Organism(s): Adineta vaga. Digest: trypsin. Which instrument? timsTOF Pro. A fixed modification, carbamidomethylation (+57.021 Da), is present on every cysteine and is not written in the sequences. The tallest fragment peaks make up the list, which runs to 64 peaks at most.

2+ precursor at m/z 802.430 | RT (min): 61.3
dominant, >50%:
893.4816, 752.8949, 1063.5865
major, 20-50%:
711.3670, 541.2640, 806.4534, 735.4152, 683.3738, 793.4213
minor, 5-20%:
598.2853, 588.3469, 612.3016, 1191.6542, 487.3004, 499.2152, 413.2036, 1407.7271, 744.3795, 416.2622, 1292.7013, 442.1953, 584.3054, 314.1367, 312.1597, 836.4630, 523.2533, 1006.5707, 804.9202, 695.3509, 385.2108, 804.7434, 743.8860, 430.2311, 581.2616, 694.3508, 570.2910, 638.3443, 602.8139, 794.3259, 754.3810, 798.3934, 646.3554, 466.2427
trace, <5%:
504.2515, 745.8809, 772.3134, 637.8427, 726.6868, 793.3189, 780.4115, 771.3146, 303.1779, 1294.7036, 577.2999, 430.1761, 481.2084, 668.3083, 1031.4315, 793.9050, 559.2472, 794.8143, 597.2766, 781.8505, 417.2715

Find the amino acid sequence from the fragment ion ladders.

The precursor is at m/z 802.430, its charge is 2+, and its neutral mass is 1602.845 Da.

From the C-terminus, the y series, with water plus one proton (19.018) as its origin:
y2 303.1779: +284.1601 = a gap that may be Q + R (this step gives no order)
y3 416.2622: +113.0843 = L/I
y4 487.3004: +71.0382 = A
y5 588.3469: +101.0465 = T
y6 735.4152: +147.0683 = F
y7 806.4534: +71.0382 = A
y8 893.4816: +87.0282 = S
y9 1006.5707: +113.0891 = L/I
y10 1063.5865: +57.0158 = G
y11 1191.6542: +128.0677 = Q
y12 1292.7013: +101.0471 = T
y13 1407.7271: +115.0258 = D
Beyond the last y ion, up to the whole peptide (MH+): 196.13 = a gap that may be P + V (this step gives no order)

Stepping through the b ions from the N-terminus, beginning from a proton (1.007):
b ion 312.1597: +311.1524 = residues left unassigned
b ion 413.2036: +101.0439 = T
b ion 541.2640: +128.0604 = Q
b ion 598.2853: +57.0213 = G
b ion 711.3670: +113.0817 = L/I
b ion 798.3934: +87.0264 = S

These steps get as far as {196.13}DTQGLSAFTAL{284.1601}, leaving the gaps open. L is written for L/I.

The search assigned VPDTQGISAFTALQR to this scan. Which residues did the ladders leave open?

- VP: calculated 196.121, observed 196.13
- QR: calculated 284.160, observed 284.1601
Total: 1602.837 Da calculated, 1602.845 Da from the precursor.

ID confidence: 99%
Peak labels: 303.18 y(2), 312.16 b(3), 314.14 internal-PDT, 385.21 a(4), 413.20 b(4), 416.26 y(3), 442.20 internal-PDTQ, 487.30 y(4), 499.22 internal-PDTQG, 523.25 b(5)-H2O, 541.26 b(5), 570.29 a(6), 581.26 b(6)-NH3, 588.35 y(5), 598.29 b(6), 612.30 internal-PDTQGI, 637.84 y(12)-H2O(2+), 638.34 y(12)-NH3(2+), 683.37 a(7), 694.35 b(7)-NH3, 711.37 b(7), 735.42 y(6), 743.89 y(14)-H2O(2+), 744.38 y(14)-NH3(2+), 752.89 y(14)(2+), 793.42 precursor-H2O(2+), 793.91 precursor-NH3(2+), 798.39 b(8), 806.45 y(7), 893.48 y(8), 1006.57 y(9), 1063.59 y(10), 1191.65 y(11), 1292.70 y(12), 1407.73 y(13)